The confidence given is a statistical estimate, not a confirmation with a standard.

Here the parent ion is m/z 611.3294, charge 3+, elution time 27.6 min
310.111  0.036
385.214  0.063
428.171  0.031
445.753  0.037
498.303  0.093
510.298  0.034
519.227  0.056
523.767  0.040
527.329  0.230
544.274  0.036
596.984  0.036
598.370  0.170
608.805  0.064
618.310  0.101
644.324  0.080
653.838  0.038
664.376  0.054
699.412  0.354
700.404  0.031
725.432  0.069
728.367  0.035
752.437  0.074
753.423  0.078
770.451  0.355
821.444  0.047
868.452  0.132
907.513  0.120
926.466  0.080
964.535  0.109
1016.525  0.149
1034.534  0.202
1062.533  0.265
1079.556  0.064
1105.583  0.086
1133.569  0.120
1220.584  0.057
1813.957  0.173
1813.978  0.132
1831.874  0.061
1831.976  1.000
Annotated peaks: 1831.976 precursor+; 770.451 y8+; 699.412 y7+; 1062.533 b10+; 527.329 y5+; 1034.534 a10+; 598.370 y6+; 868.452 b8+; 1133.569 b11+; 907.513 y9+; 964.535 y10+; 498.303 b4+; 644.324 b13-H2O++; 753.423 b7+; 752.437 y8-H2O+; 725.432 a7+; 608.805 b12-H2O++; 1079.556 y11+; 385.214 b3+; 664.376 b6-H2O+; 310.111 internal-N(deam)GH; 728.367 b15-H2O++; 510.298 y5-NH3+
Suggested sequence: RVEIPSAN(deam)GHATAPALAR
How sure: 99%
Close rivals: -
Formula: C78H130N26O25 | Error: -2.0 ppm | Backbone bonds with an ion: 9 of 17 | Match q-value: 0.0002 | Source protein: Beta-lactamase class C family protein (CCNA_00255, A0A0H3C4U3)

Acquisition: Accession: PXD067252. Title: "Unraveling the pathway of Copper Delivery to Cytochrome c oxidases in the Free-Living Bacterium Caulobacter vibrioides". Sample species: Caulobacter vibrioides NA1000. The sample: strain: NA1000; material: whole cells. Peptides were produced with trypsin as the protease. MS used: timsTOF Pro.